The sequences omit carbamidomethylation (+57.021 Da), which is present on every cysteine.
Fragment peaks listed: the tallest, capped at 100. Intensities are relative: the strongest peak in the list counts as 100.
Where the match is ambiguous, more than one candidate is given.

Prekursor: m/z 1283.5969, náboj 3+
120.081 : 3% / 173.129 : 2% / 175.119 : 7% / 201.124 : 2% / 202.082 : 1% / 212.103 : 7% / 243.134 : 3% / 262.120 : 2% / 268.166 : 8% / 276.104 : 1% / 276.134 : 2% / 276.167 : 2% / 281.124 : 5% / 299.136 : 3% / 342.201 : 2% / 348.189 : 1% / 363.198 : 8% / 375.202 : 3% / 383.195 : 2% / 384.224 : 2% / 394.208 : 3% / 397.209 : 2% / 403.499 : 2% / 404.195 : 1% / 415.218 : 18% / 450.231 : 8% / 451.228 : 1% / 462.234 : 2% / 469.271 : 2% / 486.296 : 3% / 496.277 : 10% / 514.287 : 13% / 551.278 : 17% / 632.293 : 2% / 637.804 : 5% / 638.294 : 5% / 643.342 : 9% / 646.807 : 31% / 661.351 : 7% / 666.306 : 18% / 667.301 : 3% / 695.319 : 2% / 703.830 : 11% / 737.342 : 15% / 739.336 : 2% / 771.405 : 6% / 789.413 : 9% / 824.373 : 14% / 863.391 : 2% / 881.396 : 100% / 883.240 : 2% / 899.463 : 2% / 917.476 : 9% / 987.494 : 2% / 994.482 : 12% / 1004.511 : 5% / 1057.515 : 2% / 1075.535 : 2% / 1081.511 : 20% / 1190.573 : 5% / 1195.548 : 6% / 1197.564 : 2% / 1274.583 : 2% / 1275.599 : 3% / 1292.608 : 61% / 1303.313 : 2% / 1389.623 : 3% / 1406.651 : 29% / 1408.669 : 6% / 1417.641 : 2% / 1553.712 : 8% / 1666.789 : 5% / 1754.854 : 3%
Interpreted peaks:
120.081	immonium F
173.129	SL-CO internal
175.119	y1+
201.124	SL internal
202.082	NS internal
212.103	NP internal
243.134	IE internal
262.120	FN internal
268.166	b3-H2O+
276.104	SGM internal
276.134	FQ internal
276.167	y2+
281.124	PNS-H2O internal
299.136	PNS internal
342.201	IEV internal
348.189	SLF internal
363.198	y3+
375.202	VFQ internal
397.209	b4-H2O+
404.195	FQQ internal
415.218	b4+
450.231	y4+
462.234	SLFN internal
486.296	a5+
496.277	b5-H2O+
514.287	b5+
551.278	y5+
637.804	y13-H2O++
638.294	y13-NH3++
643.342	b6-H2O+
646.807	y13++
661.351	b6+
666.306	y6+
695.319	y14-NH3++
703.830	y14++
737.342	y7+
771.405	b7-H2O+
789.413	b7+
824.373	y8+
863.391	y9-H2O+
881.396	y9+
899.463	b8-H2O+
917.476	b8+
994.482	y10+
1004.511	b9+
1075.535	b10+
1081.511	y11+
1190.573	b11+
1195.548	y12+
1292.608	y13+
1389.623	y14-NH3+
1406.651	y14+
1553.712	y15+
1666.789	y16+
Peptide: ATIEVFQQSADLNNSSNSGMSLFNPNSIGSADTSSTR picked at isotope +1
Assignment confidence: very likely
Chemical formula: C158H251N47O63S
Intensity explained: 92%
Measured neutral mass: 3847.769 Da (M+1 peak)
Order not fixed by the main ion series: A1-E4, L12-S21

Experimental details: The sample derives from Homo sapiens. Protein cleavage by trypsin. Fragmentation used: HCD.